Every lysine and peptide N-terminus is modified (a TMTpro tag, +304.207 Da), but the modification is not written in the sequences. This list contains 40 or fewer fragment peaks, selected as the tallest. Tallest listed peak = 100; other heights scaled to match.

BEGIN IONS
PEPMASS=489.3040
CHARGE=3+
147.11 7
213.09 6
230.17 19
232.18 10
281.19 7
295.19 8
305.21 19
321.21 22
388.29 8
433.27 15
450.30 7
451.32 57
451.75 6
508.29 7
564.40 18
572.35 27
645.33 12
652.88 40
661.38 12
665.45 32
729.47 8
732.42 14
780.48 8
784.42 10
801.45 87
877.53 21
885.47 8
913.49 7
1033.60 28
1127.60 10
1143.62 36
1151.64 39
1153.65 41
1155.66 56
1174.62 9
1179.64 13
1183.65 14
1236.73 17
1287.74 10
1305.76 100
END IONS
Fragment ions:
mz,ion
295.19,b(2)²⁺
305.21,cleaved tag
433.27,b(1)
451.32,y(1)
451.75,b(5)²⁺
508.29,b(6)²⁺
564.40,y(2)
572.35,b(2)-NH3
665.45,y(3)
780.48,y(4)
784.42,b(4)-NH3
801.45,b(4)
877.53,y(5)
885.47,b(5)-NH3
Peptide: QRPDTLK
Probability correct: 99%
Not ruled out: -
Molecular formula: C52[13C]14H114N14[15N]4O18
Calculated monoisotopic mass: 1464.8910 Da
Precursor mass error: -0.5 ppm
Intensity explained: 37%
Backbone bonds with an ion: 6 of 6
From protein: Nebulin (Neb, A0A571BF58)
Protein positions: 3659-3665
Taxon: Mus musculus
Neutral mass: 1464.890 Da
Order not shown by the fragments: none

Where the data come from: Origin (species): Mus musculus. Sample conditions: strain: C57BL/6J; genotype: wild type; mixed in run: ages 6, 15, 24 and 30 months. Digestion: trypsin. Acquisition was done on Orbitrap Fusion Lumos.